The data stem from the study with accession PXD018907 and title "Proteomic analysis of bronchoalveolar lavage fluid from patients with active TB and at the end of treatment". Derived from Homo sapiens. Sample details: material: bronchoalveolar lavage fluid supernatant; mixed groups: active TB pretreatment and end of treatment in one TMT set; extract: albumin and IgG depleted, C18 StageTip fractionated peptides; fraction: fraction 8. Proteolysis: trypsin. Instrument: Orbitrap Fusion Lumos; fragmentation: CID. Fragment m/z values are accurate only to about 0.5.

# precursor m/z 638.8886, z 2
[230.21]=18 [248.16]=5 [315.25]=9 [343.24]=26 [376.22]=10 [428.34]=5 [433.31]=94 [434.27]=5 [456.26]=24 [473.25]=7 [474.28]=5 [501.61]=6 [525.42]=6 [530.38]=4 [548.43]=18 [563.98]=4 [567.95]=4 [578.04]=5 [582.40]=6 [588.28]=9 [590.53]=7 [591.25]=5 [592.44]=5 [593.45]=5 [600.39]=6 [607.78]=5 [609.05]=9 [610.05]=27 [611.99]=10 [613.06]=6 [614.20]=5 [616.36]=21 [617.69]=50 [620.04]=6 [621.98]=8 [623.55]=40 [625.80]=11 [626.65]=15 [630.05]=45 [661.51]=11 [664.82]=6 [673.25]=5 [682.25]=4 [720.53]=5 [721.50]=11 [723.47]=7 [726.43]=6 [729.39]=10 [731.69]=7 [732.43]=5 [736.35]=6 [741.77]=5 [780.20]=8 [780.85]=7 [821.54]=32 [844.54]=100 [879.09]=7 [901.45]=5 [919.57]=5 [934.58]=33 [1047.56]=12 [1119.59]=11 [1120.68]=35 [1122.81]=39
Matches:
1. (tmt)-LLC(cam)LDGK(tmt) 99%
Modifications: a TMT 6/10/11-plex tag on the N-terminus, carbamidomethylation on C3 and a TMT 6/10/11-plex tag on K7; Share of listed intensity explained: 49%; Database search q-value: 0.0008; From protein: Lactotransferrin (LTF, P02788); Taxon: Homo sapiens; Precursor neutral mass: 1275.763 Da; Termini: one end was not made by the enzyme
Peak annotations: 315.25 a1, 343.24 b1, 376.22 y1, 428.34 a2, 433.31 y2, 434.27 y2 iso1, 456.26 b2, 530.38 y3-H2O, 548.43 y3, 588.28 a3, 616.36 b3, 630.05 prec-H2O++, 661.51 y4, 729.39 b4, 821.54 y5, 844.54 b5, 901.45 b6, 934.58 y6